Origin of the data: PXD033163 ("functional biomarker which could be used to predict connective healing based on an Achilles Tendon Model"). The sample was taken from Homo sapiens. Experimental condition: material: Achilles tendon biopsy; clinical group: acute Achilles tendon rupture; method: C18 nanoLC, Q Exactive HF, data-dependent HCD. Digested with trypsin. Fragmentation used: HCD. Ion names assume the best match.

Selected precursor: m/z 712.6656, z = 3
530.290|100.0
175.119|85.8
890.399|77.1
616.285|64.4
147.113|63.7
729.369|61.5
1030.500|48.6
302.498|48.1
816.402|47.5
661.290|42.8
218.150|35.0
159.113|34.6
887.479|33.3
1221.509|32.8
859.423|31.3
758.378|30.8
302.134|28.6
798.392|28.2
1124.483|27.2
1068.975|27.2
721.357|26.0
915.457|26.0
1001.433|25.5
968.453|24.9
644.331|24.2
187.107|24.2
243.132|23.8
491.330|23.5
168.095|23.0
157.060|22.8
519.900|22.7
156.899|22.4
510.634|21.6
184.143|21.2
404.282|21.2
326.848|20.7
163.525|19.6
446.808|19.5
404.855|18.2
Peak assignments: 147.113 is y1 +K; 218.150 is y2 +A; 530.290 is y5 +PSQ; 644.331 is y6 +N; 758.378 is y7 +N; 859.423 is y8 +T; 1221.509 is y11 +DC[+57.0215]S; 616.285 is b4; 729.369 is b5 +L; 816.402 is b6 +S; 915.457 is b7 +V; 1030.500 is b8 +D; 798.392 is b6-H2O; 887.479 is a7; 159.113 is int(SV-CO); 187.107 is int(SV); 243.132 is int(EI); 302.134 is int(SVD)
Candidate peptides:
- [+57.0215]-C[+57.0215]REILSVDC[+57.0215]STNNPSQAK, probability 70%